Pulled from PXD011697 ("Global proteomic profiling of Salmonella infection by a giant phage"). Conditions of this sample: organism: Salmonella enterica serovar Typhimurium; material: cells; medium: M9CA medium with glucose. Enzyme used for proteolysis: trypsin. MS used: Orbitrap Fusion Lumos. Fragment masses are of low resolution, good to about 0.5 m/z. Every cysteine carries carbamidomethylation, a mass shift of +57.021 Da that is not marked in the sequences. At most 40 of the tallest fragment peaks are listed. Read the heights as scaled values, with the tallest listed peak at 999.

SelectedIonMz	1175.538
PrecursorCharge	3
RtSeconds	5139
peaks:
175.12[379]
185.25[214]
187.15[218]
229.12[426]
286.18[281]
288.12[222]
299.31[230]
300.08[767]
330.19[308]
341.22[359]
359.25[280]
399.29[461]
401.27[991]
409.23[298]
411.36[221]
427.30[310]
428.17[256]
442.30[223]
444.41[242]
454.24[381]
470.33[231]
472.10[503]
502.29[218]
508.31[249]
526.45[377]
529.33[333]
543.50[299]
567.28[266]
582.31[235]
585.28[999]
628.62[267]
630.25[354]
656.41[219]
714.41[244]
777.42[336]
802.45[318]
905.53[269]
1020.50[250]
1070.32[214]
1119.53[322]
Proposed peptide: LDAATMQAPVSDADIQAYYDQHVDQFTQPER selected as M+1
Posterior probability: 0.70
Also possible: LDAATMQAPVSDADIQAYYDQ[Deamidated]HVDQFTQPER (0.10); LDAATMQAPVSDADIQ[Deamidated]AYYDQHVDQFTQPER (0.10)
Measured neutral mass: 3523.592 Da (M+1 peak)
Peak assignments (first sequence): 175.12 (y(1)); 401.27 (y(3)); 529.33 (y(4)); 630.25 (y(5)); 777.42 (y(6)); 905.53 (y(7)); 1020.50 (y(8)); 1119.53 (y(9)); 229.12 (b(2)); 300.08 (b(3)); 472.10 (b(5)); 802.45 (b(8)); 543.50 (b(11)(2+)); 1070.32 (b(20)(2+)); 286.18 (y(2)-18); 454.24 (b(5)-18); 585.28 (b(6)-18); 714.41 (b(7)-17)